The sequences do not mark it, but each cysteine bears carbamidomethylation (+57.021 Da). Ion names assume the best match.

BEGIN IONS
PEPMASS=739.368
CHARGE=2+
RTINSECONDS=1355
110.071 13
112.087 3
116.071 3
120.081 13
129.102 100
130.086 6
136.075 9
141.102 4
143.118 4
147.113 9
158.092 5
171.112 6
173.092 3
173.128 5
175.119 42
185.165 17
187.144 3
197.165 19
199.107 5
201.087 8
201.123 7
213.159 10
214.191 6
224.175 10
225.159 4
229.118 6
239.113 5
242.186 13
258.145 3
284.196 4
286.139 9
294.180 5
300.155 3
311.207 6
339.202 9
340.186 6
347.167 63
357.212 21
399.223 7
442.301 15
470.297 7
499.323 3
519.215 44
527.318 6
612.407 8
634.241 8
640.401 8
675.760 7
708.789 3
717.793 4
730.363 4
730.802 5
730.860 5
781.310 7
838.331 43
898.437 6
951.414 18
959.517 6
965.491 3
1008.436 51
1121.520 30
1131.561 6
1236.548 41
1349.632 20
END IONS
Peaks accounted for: [(112.087, "imm R-17"), (120.081, "imm F"), (143.118, "internal-LG-28"), (158.092, "y1-17"), (171.112, "internal-LG"), (175.119, "y1"), (201.123, "internal-LD-28"), (214.191, "a2"), (224.175, "b2-18"), (225.159, "b2-17"), (229.118, "internal-LD"), (242.186, "b2"), (284.196, "internal-LGL"), (286.139, "internal-DLG"), (339.202, "b3-18"), (340.186, "b3-17"), (347.167, "y3"), (357.212, "b3"), (399.223, "internal-LDLG"), (442.301, "a4"), (470.297, "b4"), (499.323, "a5"), (519.215, "y5"), (527.318, "b5"), (612.407, "a6"), (634.241, "y6"), (640.401, "b6"), (730.363, "precursor-18^2+"), (730.860, "precursor-17^2+"), (781.310, "y7"), (838.331, "y8"), (951.414, "y9"), (959.517, "b9"), (1008.436, "y10"), (1121.520, "y11"), (1131.561, "b11"), (1236.548, "y12"), (1349.632, "y13")]
Ranking:
* KLDLGLGFDGDGDR (toss-up)
* KLDLGIGFDGDGDR (toss-up)
Precursor neutral mass: 1476.721 Da

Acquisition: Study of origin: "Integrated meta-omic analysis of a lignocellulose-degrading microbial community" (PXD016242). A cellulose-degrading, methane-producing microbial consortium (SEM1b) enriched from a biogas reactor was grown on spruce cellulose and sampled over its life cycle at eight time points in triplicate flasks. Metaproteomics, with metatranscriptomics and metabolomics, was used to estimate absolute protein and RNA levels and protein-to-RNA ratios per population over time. The sample was digested using trypsin. Setup: Q Exactive, HCD.